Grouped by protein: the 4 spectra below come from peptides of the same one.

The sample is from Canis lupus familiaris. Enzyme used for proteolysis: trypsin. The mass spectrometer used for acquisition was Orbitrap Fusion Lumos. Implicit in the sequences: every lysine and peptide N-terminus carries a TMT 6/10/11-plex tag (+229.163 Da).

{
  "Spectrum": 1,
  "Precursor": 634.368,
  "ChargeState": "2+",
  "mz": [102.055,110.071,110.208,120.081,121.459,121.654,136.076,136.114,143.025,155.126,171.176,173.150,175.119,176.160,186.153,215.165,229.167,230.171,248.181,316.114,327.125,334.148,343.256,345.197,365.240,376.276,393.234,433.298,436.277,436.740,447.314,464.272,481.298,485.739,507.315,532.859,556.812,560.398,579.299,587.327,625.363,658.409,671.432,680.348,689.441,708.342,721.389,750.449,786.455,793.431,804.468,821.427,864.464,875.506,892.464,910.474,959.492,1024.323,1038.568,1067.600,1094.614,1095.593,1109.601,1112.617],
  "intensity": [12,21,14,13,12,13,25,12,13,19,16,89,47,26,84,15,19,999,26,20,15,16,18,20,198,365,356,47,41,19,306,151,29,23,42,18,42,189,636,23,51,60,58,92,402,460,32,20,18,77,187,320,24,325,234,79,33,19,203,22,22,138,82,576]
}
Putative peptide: YADELAK (0.99)
Fragment matches: 102.055 imm E | 136.076 imm Y | 230.171 cleaved tag | 316.114 internal-ADE | 365.240 a1+ | 376.276 y1+ | 393.234 b1+ | 436.277 a2+ | 447.314 y2+ | 464.272 b2+ | 560.398 y3+ | 579.299 b3+ | 625.363 parent-H2O++ | 671.432 y4-H2O+ | 680.348 a4+ | 689.441 y4+ | 708.342 b4+ | 786.455 y5-H2O+ | 793.431 a5+ | 804.468 y5+ | 821.427 b5+ | 864.464 a6+ | 875.506 y6+ | 892.464 b6+

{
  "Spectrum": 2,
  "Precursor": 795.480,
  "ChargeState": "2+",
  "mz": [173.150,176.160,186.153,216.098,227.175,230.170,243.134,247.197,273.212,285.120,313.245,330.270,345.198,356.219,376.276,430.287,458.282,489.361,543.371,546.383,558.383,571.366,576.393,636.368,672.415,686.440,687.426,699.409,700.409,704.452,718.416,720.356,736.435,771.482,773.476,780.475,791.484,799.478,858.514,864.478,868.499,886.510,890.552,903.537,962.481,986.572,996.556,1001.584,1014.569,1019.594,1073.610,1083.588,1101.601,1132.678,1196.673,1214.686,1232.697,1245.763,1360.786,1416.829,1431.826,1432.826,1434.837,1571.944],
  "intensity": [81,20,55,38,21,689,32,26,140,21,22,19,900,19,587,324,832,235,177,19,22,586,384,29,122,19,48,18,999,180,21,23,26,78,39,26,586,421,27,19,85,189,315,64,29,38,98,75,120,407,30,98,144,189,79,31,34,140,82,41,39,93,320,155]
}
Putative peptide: DLIEVSQSLK (0.99)
Fragment matches: 216.098 internal-SQ | 227.175 internal-LI | 230.170 cleaved tag | 243.134 internal-IE | 345.198 b1+ | 356.219 internal-LIE | 376.276 y1+ | 430.287 a2+ | 458.282 b2+ | 489.361 y2+ | 543.371 a3+ | 558.383 y3-H2O+ | 571.366 b3+ | 576.393 y3+ | 672.415 a4+ | 686.440 y4-H2O+ | 687.426 y4-NH3+ | 700.409 b4+ | 704.452 y4+ | 771.482 a5+ | 773.476 y5-H2O+ | 791.484 y5+ | 799.478 b5+ | 858.514 a6+ | 868.499 b6-H2O+ | 886.510 b6+ | 890.552 y6+ | 986.572 a7+ | 996.556 b7-H2O+ | 1001.584 y7-H2O+ | 1014.569 b7+ | 1019.594 y7+ | 1073.610 a8+ | 1083.588 b8-H2O+ | 1101.601 b8+ | 1132.678 y8+ | 1196.673 b9-H2O+ | 1214.686 b9+ | 1245.763 y9+

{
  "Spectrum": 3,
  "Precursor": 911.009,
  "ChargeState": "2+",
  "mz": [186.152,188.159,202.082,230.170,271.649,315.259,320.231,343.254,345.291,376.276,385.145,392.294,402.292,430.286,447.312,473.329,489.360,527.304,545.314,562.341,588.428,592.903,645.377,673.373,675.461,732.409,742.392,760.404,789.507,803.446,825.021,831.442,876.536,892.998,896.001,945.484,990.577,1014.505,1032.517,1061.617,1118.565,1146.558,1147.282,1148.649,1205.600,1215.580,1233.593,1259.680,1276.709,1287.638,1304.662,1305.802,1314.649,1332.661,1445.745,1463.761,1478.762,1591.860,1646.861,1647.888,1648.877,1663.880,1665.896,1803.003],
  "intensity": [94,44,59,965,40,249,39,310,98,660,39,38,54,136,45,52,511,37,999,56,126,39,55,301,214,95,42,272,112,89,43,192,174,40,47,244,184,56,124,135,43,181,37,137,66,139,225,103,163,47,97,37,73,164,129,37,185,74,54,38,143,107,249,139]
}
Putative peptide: LSDQSANSNSVLK (0.99)
Fragment matches: 202.082 internal-NS | 230.170 cleaved tag | 315.259 a1+ | 343.254 b1+ | 376.276 y1+ | 402.292 a2+ | 430.286 b2+ | 489.360 y2+ | 527.304 b3-H2O+ | 545.314 b3+ | 588.428 y3+ | 645.377 a4+ | 673.373 b4+ | 675.461 y4+ | 732.409 a5+ | 742.392 b5-H2O+ | 760.404 b5+ | 789.507 y5+ | 803.446 a6+ | 831.442 b6+ | 876.536 y6+ | 945.484 b7+ | 990.577 y7+ | 1014.505 b8-H2O+ | 1032.517 b8+ | 1061.617 y8+ | 1118.565 a9+ | 1146.558 b9+ | 1148.649 y9+ | 1205.600 a10+ | 1215.580 b10-H2O+ | 1233.593 b10+ | 1259.680 y10-NH3+ | 1276.709 y10+ | 1304.662 a11+ | 1314.649 b11-H2O+ | 1332.661 b11+ | 1445.745 b12+ | 1478.762 y12+

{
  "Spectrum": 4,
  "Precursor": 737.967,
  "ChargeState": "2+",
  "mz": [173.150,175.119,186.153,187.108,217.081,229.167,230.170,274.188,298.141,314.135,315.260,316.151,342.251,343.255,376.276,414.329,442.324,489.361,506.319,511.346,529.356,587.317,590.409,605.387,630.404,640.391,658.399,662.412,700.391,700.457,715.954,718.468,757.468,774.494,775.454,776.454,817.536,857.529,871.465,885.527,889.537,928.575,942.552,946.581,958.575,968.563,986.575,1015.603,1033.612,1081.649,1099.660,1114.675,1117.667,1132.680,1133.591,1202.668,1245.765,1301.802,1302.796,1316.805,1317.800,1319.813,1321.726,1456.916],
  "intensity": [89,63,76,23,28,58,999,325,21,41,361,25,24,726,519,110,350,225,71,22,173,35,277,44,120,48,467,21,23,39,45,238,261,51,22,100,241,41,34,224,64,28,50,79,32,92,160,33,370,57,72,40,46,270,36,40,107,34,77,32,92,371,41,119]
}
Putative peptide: LVSEVQTLK (0.99)
Fragment matches: 187.108 internal-VS | 217.081 internal-SE | 230.170 cleaved tag | 298.141 internal-VSE-H2O | 315.260 a1+ | 316.151 internal-VSE | 343.255 b1+ | 376.276 y1+ | 414.329 a2+ | 442.324 b2+ | 489.361 y2+ | 511.346 b3-H2O+ | 529.356 b3+ | 590.409 y3+ | 630.404 a4+ | 640.391 b4-H2O+ | 658.399 b4+ | 700.457 y4-H2O+ | 718.468 y4+ | 757.468 b5+ | 817.536 y5+ | 857.529 a6+ | 885.527 b6+ | 928.575 y6-H2O+ | 946.581 y6+ | 958.575 a7+ | 968.563 b7-H2O+ | 986.575 b7+ | 1015.603 y7-H2O+ | 1033.612 y7+ | 1081.649 b8-H2O+ | 1099.660 b8+ | 1114.675 y8-H2O+ | 1132.680 y8+

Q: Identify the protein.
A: Tax1 binding protein 1 (TAX1BP1, A0A8I3RZI9).

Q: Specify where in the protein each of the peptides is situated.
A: DLIEVSQSLK (205-214), LVSEVQTLK (297-305), LSDQSANSNSVLK (466-478), YADELAK (554-560).

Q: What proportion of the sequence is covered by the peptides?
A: Covered residues: 39/917 (4%).